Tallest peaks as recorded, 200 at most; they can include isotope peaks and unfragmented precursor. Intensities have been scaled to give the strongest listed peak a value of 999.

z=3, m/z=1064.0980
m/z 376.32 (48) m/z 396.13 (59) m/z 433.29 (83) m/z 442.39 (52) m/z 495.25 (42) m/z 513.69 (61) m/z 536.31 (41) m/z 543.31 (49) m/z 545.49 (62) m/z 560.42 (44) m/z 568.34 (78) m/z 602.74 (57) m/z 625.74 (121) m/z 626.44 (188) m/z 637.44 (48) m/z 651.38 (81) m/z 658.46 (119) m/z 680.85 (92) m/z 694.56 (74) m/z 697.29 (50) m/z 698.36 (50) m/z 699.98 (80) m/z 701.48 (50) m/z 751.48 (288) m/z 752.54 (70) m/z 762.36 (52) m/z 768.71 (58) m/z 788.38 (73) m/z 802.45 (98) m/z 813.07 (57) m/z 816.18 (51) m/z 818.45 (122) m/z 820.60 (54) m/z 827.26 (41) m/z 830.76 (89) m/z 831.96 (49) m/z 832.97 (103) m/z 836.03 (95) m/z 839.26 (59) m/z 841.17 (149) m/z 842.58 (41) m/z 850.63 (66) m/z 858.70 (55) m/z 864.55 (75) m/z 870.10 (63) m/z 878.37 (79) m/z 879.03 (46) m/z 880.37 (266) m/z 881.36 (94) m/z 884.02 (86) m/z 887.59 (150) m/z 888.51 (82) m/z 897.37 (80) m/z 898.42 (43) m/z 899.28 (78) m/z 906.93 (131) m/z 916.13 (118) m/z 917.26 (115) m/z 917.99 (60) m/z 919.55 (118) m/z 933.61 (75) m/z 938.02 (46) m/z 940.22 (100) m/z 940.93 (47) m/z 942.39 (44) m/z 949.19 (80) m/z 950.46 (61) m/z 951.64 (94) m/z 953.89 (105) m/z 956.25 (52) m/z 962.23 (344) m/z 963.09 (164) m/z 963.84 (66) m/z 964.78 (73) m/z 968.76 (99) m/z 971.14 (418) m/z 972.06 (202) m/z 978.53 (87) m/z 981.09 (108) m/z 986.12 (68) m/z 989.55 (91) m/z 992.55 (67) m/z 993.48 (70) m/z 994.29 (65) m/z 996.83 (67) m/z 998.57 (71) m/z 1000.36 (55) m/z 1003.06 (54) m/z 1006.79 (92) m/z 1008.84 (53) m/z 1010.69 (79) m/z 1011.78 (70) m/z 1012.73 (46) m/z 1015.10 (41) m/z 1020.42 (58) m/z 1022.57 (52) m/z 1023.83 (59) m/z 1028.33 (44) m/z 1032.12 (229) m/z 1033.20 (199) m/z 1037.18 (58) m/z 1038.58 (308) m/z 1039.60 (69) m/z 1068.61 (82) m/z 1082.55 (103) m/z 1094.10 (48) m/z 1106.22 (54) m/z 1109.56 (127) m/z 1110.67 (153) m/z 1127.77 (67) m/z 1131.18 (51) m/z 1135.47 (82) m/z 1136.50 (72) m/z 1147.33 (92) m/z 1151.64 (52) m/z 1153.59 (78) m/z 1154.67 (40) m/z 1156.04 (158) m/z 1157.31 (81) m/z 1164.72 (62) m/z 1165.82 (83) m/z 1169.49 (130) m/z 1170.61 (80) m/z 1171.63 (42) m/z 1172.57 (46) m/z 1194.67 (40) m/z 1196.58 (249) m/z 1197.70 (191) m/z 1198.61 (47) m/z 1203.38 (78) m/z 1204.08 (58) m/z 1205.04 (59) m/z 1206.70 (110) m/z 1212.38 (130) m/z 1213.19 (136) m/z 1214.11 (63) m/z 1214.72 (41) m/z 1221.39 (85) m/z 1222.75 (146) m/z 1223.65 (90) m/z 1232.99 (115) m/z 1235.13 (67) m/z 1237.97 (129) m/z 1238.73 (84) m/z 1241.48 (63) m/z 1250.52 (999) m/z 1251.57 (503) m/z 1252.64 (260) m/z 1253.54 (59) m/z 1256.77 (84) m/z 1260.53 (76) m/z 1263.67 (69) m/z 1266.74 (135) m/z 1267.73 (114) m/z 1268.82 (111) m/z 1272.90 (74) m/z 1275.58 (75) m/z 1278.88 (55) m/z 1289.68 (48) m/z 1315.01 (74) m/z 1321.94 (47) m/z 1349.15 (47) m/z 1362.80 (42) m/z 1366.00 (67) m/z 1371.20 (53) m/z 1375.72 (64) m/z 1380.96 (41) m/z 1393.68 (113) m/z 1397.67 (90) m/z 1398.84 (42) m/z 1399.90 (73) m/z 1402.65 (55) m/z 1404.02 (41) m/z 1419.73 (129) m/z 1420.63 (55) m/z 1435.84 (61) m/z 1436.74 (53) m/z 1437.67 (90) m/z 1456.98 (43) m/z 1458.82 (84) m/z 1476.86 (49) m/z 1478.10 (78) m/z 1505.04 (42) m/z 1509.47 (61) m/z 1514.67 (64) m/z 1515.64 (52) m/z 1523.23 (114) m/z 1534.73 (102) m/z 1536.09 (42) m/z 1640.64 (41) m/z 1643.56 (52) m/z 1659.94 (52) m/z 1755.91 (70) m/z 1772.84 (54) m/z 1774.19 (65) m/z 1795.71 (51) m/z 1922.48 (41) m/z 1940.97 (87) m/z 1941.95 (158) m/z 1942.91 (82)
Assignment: RQEEDC[+57.0215]TFSIMENN[+0.9840]GQPC[+57.0215]INDDEEMK
Confidence: 0.85
Other contenders: RQEEDC[+57.0215]TFSIMEN[+0.9840]NGQPC[+57.0215]INDDEEMK - 0.10
Modified residues: carbamidomethylation on C6, deamidation on N14 and carbamidomethylation on C18
Calculated mass: 3189.2631 Da
Explained intensity: 23%
Bond coverage: 14 of 25
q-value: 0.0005
Source protein: Complement component C6 (C6, P13671)
Precursor neutral mass: 3189.272 Da
Order not shown by the fragments: R1-E4, F8-M11, N14-G15, P17-C18, E23-K26
What each peak is (best match):
m/z 1250.52: y(10)
m/z 1251.57: y(10) isotope
m/z 971.14: b(16)++
m/z 1038.58: a(8)
m/z 880.37: y(7)
m/z 1156.04: b(19)++
m/z 1213.19: b(20)++
m/z 1266.74: b(10) or y(21)++
m/z 906.93: b(15)++
m/z 818.45: b(6)
m/z 625.74: y(10)++
m/z 658.46: b(5)
m/z 919.55: b(7)
m/z 832.97: y(14)++
m/z 881.36: y(7) isotope
m/z 1397.67: b(11)
m/z 1940.97: b(16)
m/z 1135.47: b(9)-H2O or y(9)-H2O
m/z 651.38: y(5)
m/z 993.48: y(8)
m/z 543.31: b(4)
m/z 1398.84: b(11) isotope
m/z 536.31: y(4)
m/z 1640.64: b(13)

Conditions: Organism(s): Homo sapiens. The sample: material: blood plasma, immunodepleted of 14 abundant proteins. Protease: trypsin. Run on LTQ Orbitrap Elite, fragmented with CID. Low-resolution MS/MS; allow 0.5 m/z on fragment masses.